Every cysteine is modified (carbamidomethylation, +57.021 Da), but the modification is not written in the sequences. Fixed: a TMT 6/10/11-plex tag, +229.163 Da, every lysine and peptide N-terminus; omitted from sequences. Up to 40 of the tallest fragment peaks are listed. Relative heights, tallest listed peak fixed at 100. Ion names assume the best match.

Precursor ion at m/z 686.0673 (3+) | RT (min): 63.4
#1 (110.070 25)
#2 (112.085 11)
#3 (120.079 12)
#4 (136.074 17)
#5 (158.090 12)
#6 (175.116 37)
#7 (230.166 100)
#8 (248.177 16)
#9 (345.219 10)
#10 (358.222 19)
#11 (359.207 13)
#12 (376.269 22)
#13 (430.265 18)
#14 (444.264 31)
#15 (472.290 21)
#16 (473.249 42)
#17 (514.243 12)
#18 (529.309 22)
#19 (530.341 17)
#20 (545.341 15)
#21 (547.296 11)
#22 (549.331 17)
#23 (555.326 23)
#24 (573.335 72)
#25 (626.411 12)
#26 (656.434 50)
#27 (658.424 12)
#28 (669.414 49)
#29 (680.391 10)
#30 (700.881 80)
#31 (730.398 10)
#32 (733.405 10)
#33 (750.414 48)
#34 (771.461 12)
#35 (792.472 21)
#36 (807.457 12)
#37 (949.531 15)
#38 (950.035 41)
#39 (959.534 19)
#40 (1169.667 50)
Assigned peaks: y1 175.116; y3 345.219; y6 656.434; y7 771.461; y9 959.534; y11 1169.667; y13^2 792.472; b1 358.222; b2 473.249; b4^2 444.264; b6^2 549.331; b9^2 700.881; b10^2 750.414; y1-17 158.090; precursor-17^3 680.391; internal PISTD 514.243; imm. R-17 112.085; tag ion 230.166
Assignment: QDGKPISTDVIVLGR
Assignment confidence: secure, 99%
Elemental formula: C85[13C]8H160N22[15N]2O27; Intensity explained: 56%; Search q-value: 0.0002; Taxon: Mus musculus; Measured neutral mass: 2055.180 Da; Order not fixed by the main ion series: G3-K4, P5-I6, S7-T8, I11-V12, L13-G14

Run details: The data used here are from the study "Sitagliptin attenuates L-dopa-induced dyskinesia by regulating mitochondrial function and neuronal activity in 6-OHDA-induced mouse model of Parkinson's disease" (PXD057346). Organism of origin: Mus musculus. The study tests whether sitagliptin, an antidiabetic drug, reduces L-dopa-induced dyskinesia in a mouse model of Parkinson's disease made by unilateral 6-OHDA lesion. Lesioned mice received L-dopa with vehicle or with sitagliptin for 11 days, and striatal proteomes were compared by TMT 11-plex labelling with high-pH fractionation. The sample: run type: fraction series; material: striatum; mixed conditions: vehicle + L-dopa and sitagliptin + L-dopa; fraction: fraction 05. Proteolysis: trypsin. Fragmentation was carried out by HCD, with Orbitrap Exploris 240 as the instrument.